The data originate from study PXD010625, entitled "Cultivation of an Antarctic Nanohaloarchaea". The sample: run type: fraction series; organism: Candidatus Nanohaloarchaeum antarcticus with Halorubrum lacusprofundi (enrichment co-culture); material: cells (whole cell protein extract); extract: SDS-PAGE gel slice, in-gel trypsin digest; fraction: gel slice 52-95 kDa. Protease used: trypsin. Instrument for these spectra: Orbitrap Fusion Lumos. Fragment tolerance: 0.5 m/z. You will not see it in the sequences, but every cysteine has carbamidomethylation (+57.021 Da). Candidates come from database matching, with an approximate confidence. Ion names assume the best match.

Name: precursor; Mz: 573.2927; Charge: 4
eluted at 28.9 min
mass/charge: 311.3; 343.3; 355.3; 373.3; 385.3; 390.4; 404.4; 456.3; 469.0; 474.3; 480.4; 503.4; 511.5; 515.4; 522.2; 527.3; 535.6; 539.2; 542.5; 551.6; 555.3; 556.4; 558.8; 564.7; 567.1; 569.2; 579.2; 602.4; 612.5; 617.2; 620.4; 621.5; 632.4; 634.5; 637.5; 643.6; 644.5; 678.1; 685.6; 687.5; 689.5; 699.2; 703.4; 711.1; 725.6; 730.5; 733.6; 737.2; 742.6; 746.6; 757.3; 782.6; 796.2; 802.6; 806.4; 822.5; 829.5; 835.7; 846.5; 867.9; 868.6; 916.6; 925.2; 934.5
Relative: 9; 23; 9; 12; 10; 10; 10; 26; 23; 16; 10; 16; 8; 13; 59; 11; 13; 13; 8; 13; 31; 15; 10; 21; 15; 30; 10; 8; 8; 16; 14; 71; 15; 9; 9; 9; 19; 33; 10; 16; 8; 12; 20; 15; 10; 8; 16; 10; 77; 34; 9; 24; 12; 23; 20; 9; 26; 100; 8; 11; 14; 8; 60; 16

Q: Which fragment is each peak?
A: {"343.3": "y3 +PAR", "687.5": "y6 +MNV", "678.1": "y12++", "742.6": "y13++ +E", "835.7": "y14++ +W", "385.3": "b3 +VRE", "522.2": "b4 +H", "311.3": "b5++ +V", "404.4": "b6++ +W", "469.0": "b7++ +E", "925.2": "b15++", "621.5": "b5 or y11++", "802.6": "b13++ or y7", "569.2": "precursor-H2O++++"}

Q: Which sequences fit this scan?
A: VREHVWEIPREGDMNVPAR
Conf.: near certain
Close rivals: none in contention

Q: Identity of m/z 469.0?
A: The peak at m/z 469.0 is assigned to b7++, which represents the first 7 residues (VREHVWE), charge 2+.

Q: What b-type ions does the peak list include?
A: b3, b4, b5, b6, b7 and b15.